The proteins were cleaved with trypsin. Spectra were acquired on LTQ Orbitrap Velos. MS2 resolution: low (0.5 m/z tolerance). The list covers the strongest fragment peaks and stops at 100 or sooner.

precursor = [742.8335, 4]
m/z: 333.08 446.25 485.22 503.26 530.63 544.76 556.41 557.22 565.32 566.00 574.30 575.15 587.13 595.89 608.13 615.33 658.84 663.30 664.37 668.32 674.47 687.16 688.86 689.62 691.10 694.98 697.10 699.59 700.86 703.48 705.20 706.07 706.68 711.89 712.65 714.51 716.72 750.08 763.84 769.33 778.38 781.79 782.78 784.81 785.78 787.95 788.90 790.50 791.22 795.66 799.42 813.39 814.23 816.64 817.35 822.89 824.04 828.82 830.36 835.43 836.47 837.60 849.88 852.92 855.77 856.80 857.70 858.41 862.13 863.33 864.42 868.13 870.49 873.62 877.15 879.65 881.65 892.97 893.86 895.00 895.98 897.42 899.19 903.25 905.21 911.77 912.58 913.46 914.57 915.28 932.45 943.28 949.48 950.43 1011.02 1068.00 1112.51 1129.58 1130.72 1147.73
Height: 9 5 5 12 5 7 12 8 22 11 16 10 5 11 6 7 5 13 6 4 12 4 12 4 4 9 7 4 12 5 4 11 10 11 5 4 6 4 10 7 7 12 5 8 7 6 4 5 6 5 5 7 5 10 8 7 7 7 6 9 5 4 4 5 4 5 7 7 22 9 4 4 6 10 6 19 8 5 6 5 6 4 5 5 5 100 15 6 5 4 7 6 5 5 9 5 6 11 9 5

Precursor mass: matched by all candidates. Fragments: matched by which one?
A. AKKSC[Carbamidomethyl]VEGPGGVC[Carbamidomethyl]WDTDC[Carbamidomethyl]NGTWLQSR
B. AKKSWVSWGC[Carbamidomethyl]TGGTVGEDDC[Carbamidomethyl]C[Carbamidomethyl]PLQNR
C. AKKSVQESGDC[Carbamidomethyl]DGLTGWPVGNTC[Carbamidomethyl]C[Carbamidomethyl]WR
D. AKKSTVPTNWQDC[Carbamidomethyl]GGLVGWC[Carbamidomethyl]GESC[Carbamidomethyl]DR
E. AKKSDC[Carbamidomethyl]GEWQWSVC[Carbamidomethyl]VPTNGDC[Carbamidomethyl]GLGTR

Candidate E.

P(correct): 99%
Assignments: 333.08 y3, 446.25 y4, 503.26 y5, 574.30 y11^2+, 595.89 b10^2+, 663.30 y6, 664.37 y6 iso1, 688.86 b11^2+, 694.98 y13-18^2+, 778.38 y7, 781.79 b13^2+, 835.43 y8, 836.47 y8 iso1, 862.13 b14^2+, 879.65 b23^3+, 911.77 b15^2+, 949.48 y9